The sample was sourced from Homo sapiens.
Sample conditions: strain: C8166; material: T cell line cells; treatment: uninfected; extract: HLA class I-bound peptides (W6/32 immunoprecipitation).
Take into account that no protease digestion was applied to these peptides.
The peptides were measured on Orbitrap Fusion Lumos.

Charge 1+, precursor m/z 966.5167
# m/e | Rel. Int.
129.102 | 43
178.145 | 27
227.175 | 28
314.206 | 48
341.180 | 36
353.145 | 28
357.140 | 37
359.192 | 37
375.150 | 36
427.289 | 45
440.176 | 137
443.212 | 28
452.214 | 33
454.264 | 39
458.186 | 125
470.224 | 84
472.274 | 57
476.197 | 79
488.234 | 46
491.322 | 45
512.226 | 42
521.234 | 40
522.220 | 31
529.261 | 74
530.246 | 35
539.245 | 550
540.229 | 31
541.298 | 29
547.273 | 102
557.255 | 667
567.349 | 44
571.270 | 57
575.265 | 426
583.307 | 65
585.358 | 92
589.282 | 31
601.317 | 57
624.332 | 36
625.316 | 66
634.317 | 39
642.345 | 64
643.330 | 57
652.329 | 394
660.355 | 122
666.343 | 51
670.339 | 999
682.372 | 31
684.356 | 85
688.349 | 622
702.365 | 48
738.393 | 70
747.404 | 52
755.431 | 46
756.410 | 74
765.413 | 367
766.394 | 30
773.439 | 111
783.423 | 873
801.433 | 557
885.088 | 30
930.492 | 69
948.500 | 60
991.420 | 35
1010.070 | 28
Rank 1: SEGTTVLLF (confidence 99%)
Mods: none
Molecular formula: C44H71N9O15
Theoretical neutral mass: 965.5070 Da
Precursor error: +2.5 ppm
Bonds covered: 5 of 8
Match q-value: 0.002
Protein: Lysosome-associated membrane glycoprotein 1 (LAMP1, P11279)
Protein's organism: Homo sapiens
Precursor neutral mass: 965.509 Da
Residues the ladder does not order: S1-T4
Peak assignments:
- 670.339: b7-H2O
- 783.423: b8-H2O
- 557.255: b6-H2O
- 688.349: b7
- 801.433: b8
- 575.265: b6
- 458.186: b5-H2O
- 660.355: a7
- 773.439: a8
- 547.273: a6
- 476.197: b5
- 948.500: precursor-H2O
- 314.206: internal TVL
- 491.322: y4
- 427.289: internal TVLL
- 359.192: internal GTTV
- 357.140: b4-H2O
- 375.150: b4
- 227.175: internal LL